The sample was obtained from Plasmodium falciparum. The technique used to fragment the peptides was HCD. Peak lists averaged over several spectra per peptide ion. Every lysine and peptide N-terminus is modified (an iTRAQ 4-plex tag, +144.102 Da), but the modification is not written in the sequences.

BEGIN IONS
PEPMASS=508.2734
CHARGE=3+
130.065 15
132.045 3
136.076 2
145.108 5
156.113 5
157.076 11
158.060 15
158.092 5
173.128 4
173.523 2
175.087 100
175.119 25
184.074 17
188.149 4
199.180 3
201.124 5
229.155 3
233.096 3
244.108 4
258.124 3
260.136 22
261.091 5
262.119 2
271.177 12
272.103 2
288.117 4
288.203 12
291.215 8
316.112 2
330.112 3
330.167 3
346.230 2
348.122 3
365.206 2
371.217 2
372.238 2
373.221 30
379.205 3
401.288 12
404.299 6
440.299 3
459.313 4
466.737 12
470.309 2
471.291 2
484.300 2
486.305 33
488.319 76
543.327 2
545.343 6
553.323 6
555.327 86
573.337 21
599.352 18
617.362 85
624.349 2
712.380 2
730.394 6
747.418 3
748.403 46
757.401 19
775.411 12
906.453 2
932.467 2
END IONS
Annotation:
ion	m/z
y1 +R	175.119
y2 +I	288.203
y3 +I	401.288
y4 +S	488.319
y5 +E	617.362
y6 +M	748.403
b1 +D	260.136
b2 +L	373.221
b3 +L	486.305
b4 +S	573.337
b5 +W[Oxidation]	775.411
b6 +M	906.453
y1-NH3	158.092
y2-NH3	271.177
y4-H2O	470.309
y4-NH3	471.291
y5-H2O	599.352
y6-H2O	730.394
y7-H2O	932.467
y7-H2O++	466.737
b4-H2O	555.327
b5-H2O	757.401
a4	545.343
a5	747.418
internal LS-CO	173.128
internal LS	201.124
internal ME-CO	233.096
internal ME	261.091
internal MES-H2O	330.112
internal ESI	330.167
internal MES	348.122
intact tag	145.108
Interpretation: DLLSW[Oxidation]MESIIR
Chance of being right: 0.99
Formula: C65[13C]3H111N16[15N]O20S | Calculated monoisotopic mass: 1521.7983 Da | Order not fixed by the main ion series: none